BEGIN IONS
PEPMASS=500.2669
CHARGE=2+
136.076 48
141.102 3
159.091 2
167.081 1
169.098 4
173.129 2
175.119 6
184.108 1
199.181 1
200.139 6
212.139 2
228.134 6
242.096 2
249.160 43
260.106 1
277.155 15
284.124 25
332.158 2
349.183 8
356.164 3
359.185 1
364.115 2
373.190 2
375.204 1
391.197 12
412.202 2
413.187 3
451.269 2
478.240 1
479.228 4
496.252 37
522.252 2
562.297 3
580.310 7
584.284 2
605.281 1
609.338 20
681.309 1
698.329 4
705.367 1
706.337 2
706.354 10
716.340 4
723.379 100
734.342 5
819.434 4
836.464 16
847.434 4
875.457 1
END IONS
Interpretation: YLNIFSSR
Estimated confidence: 0.99
PTMs: none
Monoisotopic mass: 998.5185 Da
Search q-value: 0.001
Protein match: Protein lin-52 homolog (LOC113496048, A0A7E5VRF3)
Location: 115-122
Neutral mass: 998.519 Da
Order taken from the database: none
Peak identities: 136.08: imm(Y), 175.12: y1, 200.14: internal-LN-28, 228.13: internal-LN, 249.16: a2, 277.16: b2, 332.16: y3-17, 349.18: y3, 373.19: b3-18, 375.20: internal-NIF, 391.20: b3, 478.24: y4-18, 479.23: y4-17, 496.25: y4, 609.34: y5, 705.37: y6-18, 706.35: y6-17, 723.38: y6, 819.43: y7-17, 836.46: y7

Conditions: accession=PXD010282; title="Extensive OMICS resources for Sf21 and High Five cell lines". Species in the dataset: Spodoptera frugiperda and Trichoplusia ni. Conditions of this sample: strain: High Five; material: cells; extract: tryptic peptides, high pH reversed-phase prefractionated; method: MaxQuant Andromeda peak list, HCD FTMS. Proteolysis was carried out with trypsin. Charge deconvolution was applied to those fragments whose charge was readable.